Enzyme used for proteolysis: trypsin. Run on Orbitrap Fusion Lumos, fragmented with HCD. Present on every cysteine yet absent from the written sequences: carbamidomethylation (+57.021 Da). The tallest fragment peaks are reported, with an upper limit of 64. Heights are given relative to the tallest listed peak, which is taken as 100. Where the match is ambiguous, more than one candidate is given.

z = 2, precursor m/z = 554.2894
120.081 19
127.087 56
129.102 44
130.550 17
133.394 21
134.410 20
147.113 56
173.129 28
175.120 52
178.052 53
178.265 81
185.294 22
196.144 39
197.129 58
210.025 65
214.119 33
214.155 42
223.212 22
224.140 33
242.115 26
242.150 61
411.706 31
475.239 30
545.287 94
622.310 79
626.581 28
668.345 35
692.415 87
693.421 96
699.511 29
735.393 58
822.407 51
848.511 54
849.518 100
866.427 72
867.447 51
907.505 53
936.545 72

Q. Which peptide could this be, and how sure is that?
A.
#1 QLMLFYHR (confident)

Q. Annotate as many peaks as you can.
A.
| m/z | ion |
|---|---|
| 175.12 | y1 +R |
| 475.24 | y3 +YH |
| 622.31 | y4 +F |
| 735.39 | y5 +L |
| 866.43 | y6 +M |
| 242.15 | b2 +QL |
| 224.14 | b2-H2O |
| 214.16 | a2 |
| 545.29 | parent-H2O++ |
| 120.08 | Imm-F |

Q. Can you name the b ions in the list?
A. b2.

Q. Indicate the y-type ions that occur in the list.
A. y1, y3, y4, y5 and y6.